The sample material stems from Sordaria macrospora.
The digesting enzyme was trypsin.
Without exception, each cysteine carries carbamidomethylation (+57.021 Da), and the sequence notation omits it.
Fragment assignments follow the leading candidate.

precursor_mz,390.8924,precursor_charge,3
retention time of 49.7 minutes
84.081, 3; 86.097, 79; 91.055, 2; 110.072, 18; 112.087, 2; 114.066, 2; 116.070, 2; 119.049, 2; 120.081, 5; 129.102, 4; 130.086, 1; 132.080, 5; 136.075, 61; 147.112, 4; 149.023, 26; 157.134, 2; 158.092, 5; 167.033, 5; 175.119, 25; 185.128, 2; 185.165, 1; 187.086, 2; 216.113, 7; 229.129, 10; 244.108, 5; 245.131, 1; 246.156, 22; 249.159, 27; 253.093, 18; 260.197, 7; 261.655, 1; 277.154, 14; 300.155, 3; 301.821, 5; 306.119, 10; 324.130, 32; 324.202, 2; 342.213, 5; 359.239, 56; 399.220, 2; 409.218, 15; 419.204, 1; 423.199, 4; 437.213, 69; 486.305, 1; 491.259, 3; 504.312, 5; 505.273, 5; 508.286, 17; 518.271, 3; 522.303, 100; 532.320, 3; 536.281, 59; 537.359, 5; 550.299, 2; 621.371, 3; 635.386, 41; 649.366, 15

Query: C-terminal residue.
Arginine, R.

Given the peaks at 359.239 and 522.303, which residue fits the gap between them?
Subtraction gives 163.064, which matches the residue mass of tyrosine (Y) (163.063).

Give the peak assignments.
y1+	175.12
y2+	246.16
y3+	359.24
y4+	522.30
y4++	261.66
y5+	635.39
b2+	253.09
b3+	324.13
b4+	437.21
b5+	536.28
b6+	649.37
y1-NH3+	158.09
y2-NH3+	229.13
y3-NH3+	342.21
y4-NH3+	505.27
b3-H2O+	306.12
b4-H2O+	419.20
b5-H2O+	518.27
a4+	409.22
a5+	508.29
a6+	621.37
AL-CO internal	157.13
AL internal	185.13
LY-CO internal	249.16
LY internal	277.15
DAL internal	300.16
DALV internal	399.22
Imm-L/I	86.10
Imm-H	110.07
Imm-R-NH3	112.09
Imm-Y	136.08

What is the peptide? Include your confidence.
HDALVLYLAR (prob. 99%)

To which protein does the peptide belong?
Non-repetitive nucleoporin (SMACR_01145, A0A8S8ZP08), residues 701 to 710.

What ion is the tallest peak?
Identity of m/z 522.303: y4+ - the last 4 residues (YLAR), charge 1+.

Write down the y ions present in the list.
y1, y2, y3, y4 and y5.